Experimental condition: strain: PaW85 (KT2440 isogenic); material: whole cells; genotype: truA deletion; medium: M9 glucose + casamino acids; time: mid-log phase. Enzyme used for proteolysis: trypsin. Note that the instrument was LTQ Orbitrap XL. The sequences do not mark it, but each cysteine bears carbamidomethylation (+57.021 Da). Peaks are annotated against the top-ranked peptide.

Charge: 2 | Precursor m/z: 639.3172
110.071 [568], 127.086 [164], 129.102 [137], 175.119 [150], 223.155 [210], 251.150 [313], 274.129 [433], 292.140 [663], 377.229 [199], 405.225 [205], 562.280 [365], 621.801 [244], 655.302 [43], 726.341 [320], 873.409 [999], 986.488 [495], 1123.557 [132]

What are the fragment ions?
175.119,y1+
655.302,y5+
726.341,y6+
873.409,y7+
986.488,y8+
1123.557,y9+
562.280,y9++
292.140,b3+
405.225,b4+
274.129,b3-H2O+
127.086,a2+
377.229,a4+
223.155,int HL-CO
251.150,int HL
110.071,H immonium

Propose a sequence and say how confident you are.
{"GPHLFASTYER": 0.99}

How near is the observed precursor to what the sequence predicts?
Theoretical m/z 639.3173; mass error -0.1 ppm.